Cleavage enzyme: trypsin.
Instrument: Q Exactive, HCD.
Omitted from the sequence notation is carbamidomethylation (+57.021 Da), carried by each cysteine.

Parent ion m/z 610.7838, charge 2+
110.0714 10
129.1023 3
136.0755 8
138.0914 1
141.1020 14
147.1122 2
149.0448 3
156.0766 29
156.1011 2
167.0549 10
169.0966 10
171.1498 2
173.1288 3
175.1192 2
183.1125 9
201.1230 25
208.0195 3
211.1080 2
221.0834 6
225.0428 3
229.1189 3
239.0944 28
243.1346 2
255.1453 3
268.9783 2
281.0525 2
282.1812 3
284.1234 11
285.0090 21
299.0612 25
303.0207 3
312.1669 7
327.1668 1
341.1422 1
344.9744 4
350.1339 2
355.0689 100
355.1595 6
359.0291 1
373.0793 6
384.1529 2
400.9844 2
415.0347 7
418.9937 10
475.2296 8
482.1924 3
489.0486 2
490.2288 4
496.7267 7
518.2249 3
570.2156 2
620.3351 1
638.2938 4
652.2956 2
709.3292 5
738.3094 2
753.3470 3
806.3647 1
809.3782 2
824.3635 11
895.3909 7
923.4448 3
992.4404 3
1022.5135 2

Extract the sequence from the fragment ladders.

The precursor has m/z 610.7838 and charge 2+, which gives a neutral mass of 1219.553 Da.

y ladder from the C-terminus, baseline water + proton = 19.018:
y1 156.0766: +137.0588 = H
y2 255.1453: +99.0687 = V
y3 312.1669: +57.0216 = G
y4 475.2296: +163.0627 = Y
y5 638.2938: +163.0642 = Y
y6 709.3292: +71.0354 = A
y7 824.3635: +115.0343 = D
y8 895.3909: +71.0274 = A
y9 992.4404: +97.0495 = P
From: last y ion; to: whole peptide (MH+); difference: 228.12 = possibly D + L/I, or E + V

Putting the steps together: <228.12>PADAYYGVH. This is not a full sequence.

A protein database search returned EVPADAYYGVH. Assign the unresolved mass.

228.12 = EV (calculated 228.111)
The whole peptide comes to 1219.551 Da, against 1219.553 measured.

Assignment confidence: confident, 99%
Fragment annotation:
110.0714,immonium H
136.0755,immonium Y
156.0766,y1
201.1230,a2
211.1080,b2-18
229.1189,b2
255.1453,y2
284.1234,internal-PAD
312.1669,y3
350.1339,internal-DAY
355.1595,internal-PADA
384.1529,internal-YYG
475.2296,y4
496.7267,y9(2+)
518.2249,internal-PADAY
638.2938,y5
709.3292,y6
824.3635,y7
895.3909,y8
992.4404,y9